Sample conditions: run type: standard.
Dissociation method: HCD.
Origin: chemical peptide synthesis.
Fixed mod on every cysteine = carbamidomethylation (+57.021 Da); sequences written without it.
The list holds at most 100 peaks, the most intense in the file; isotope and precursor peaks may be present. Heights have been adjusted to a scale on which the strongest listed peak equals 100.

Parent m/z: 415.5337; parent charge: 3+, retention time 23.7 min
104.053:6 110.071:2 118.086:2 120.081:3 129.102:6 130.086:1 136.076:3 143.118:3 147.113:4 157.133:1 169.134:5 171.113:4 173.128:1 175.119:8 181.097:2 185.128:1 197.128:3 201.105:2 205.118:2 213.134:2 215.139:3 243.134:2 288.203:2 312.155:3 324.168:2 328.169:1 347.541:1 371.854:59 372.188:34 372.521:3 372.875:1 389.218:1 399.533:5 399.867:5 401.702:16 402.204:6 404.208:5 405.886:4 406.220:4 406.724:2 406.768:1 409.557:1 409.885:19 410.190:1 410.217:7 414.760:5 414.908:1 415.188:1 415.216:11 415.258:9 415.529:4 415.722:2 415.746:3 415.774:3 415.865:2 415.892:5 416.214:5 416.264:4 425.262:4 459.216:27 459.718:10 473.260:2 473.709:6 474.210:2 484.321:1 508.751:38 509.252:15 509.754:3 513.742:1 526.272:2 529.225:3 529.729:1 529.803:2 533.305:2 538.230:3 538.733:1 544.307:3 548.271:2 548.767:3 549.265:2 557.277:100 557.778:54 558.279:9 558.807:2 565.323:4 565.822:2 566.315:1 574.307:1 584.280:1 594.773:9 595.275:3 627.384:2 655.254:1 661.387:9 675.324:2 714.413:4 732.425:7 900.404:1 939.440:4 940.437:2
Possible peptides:
- MPVDVCPRDR (99%)
Mods: only the fixed ones | Elemental formula: C50H85N17O16S2 | Precursor error: -0.7 ppm | Precursor neutral mass: 1243.579 Da | Order not shown by the fragments: V5-D9
Marked peaks: 175.119 is y1, 401.702 is y6++, 459.216 is y7++, 508.751 is y8++, 557.277 is y9++, 371.854 is y9+++, 328.169 is b3, 526.272 is y4-NH3, 900.404 is y7-NH3, 548.271 is y9-H2O++, 548.767 is y9-NH3++, 201.105 is a2, 169.134 is PV-CO internal, 197.128 is PV internal, 312.155 is PVD internal, 104.053 is imm M, 372.188 is y9+++ 13C, 372.521 is y9+++ 13C2, 402.204 is y6++ 13C, 459.718 is y7++ 13C, 509.252 is y8++ 13C, 509.754 is y8++ 13C2, 549.265 is y9-NH3++ 13C, 557.778 is y9++ 13C, 558.279 is y9++ 13C2
Another precursor seems to contribute: VAGKGITSV [z=2] - 118.086 is y1, 171.113 is b2, 205.118 is y2, 627.384 is b7, 661.387 is y7, 714.413 is b8, 732.425 is y8